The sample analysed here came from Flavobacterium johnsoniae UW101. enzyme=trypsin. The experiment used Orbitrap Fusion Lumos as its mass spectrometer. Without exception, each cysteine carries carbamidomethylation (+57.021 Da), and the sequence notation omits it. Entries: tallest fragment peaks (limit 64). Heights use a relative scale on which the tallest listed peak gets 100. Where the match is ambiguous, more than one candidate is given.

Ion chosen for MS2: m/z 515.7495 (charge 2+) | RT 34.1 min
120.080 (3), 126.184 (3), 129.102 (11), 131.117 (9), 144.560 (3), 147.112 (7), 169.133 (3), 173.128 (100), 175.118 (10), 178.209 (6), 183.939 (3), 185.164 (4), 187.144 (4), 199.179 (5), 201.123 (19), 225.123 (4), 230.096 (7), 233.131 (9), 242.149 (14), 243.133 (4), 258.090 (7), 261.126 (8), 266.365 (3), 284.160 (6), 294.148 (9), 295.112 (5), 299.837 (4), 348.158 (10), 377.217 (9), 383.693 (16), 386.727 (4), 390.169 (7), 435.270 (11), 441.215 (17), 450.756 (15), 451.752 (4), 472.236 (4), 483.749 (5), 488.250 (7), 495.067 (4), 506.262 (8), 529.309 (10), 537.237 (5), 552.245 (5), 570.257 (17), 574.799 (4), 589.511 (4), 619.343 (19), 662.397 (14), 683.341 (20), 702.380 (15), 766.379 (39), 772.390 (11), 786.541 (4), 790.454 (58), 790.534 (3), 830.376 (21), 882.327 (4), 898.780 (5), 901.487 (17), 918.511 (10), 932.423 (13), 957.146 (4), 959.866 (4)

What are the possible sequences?
SLM[Oxidation]IEFM[Oxidation]K
Assignment confidence: confident, 99%

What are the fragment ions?
120.080 is F immonium; 129.102 is y1-H2O; 147.112 is y1; 173.128 is a2; 201.123 is b2; 284.160 is b3-CH4SO; 294.148 is y2; 348.158 is b3; 377.217 is y3-CH4SO; 390.169 is internal-M[Oxidation]IE; 441.215 is y3; 472.236 is y7^2; 483.749 is prec-CH4SO^2; 506.262 is y4-CH4SO; 537.237 is internal-M[Oxidation]IEF; 552.245 is y4-H2O; 570.257 is y4; 619.343 is y5-CH4SO; 683.341 is y5; 766.379 is y6-CH4SO; 830.376 is y6
Probably co-isolated: IQQNIFLR, 2+, precursor 516.30. Ions: 175.118 is y1; 242.149 is b2; 435.270 is y3; 662.397 is y5; 790.454 is y6; 918.511 is y7